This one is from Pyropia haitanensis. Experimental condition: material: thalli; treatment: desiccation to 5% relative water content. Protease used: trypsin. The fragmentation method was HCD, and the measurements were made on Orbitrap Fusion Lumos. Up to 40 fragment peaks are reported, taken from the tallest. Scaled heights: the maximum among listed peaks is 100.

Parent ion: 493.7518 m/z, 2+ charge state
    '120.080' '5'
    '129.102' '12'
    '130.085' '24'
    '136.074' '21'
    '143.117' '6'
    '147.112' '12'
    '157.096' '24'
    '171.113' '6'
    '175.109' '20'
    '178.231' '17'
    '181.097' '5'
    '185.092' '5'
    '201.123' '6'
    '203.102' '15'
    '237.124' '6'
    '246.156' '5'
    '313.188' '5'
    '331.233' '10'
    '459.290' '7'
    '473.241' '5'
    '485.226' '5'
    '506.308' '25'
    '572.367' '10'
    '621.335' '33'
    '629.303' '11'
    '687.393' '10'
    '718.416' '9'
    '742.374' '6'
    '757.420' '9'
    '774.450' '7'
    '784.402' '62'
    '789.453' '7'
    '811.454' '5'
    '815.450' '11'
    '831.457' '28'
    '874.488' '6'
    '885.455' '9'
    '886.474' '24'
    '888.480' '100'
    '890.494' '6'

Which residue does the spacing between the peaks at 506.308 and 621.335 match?
The gap amounts to 115.027; the matching residue is aspartate (D) at residue mass 115.027.

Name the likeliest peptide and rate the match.
TTYDFIAR (confident)

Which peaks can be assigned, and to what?
y_2 = 246.156, y_4 = 506.308, y_5 = 621.335, y_6 = 784.402, b_2 = 203.102, b_2-H2O = 185.092, a_2 = 175.109, imm. F = 120.080, imm. Y = 136.074

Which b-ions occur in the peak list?
b2.

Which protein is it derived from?
Uncharacterized protein (I4F81_010170, A0ACC3CCF9, Pyropia yezoensis), residues 45 to 52.

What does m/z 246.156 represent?
At m/z 246.156: y_2, corresponding to the last 2 residues (AR), charge 1+.